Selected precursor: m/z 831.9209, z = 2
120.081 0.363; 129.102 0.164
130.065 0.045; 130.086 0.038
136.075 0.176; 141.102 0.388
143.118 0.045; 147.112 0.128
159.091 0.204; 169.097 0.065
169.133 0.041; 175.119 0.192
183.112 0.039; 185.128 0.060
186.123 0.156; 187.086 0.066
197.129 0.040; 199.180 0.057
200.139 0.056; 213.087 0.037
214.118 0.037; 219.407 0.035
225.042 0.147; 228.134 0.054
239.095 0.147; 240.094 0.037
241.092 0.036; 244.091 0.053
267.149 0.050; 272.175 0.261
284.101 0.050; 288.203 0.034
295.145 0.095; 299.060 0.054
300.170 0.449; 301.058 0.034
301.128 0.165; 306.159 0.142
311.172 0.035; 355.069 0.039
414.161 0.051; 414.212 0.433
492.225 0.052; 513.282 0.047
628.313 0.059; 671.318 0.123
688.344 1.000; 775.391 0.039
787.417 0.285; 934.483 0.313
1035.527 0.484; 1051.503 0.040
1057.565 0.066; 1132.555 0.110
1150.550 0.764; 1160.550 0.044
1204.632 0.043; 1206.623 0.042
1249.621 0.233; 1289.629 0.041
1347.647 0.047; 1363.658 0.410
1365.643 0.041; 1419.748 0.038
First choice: LWNVDTFVPVGEMR [near certain, 99%]
Precursor mass error: +2.2 ppm
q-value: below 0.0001
Protein match: Kinesin-like protein KIF21A (Kif21a, Q9QXL2)
Protein positions: 1608-1621
Protein's organism: Mus musculus
Residues the ladder does not order: P9-V10, G11-E12
Ion assignments: y6 at 688.344, y10 at 1150.550, y9 at 1035.527, b2 at 300.170, b3 at 414.212, y12 at 1363.658, imm F at 120.081, y8 at 934.483, y7 at 787.417, a2 at 272.175, y11 at 1249.621, imm W at 159.091, y1 at 175.119, WN internal at 301.128, NV-CO internal at 186.123, y2 at 306.159, y6-NH3 at 671.318, y10-H2O at 1132.555, b5 at 628.313, y4 at 492.225, b4 at 513.282, VP-CO internal at 169.133, VP internal at 197.129, y13 2+ at 775.391, NV internal at 214.118

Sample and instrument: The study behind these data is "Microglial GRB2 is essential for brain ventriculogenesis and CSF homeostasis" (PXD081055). The specimen is from Mus musculus. Sample conditions: material: whole brain; genotype: microglia-specific Grb2 knockout (Cx3cr1-Cre Grb2 fl/fl); health: hydrocephalus. Digestion enzyme: trypsin. MS instrument: Q Exactive Plus | fragmentation: HCD.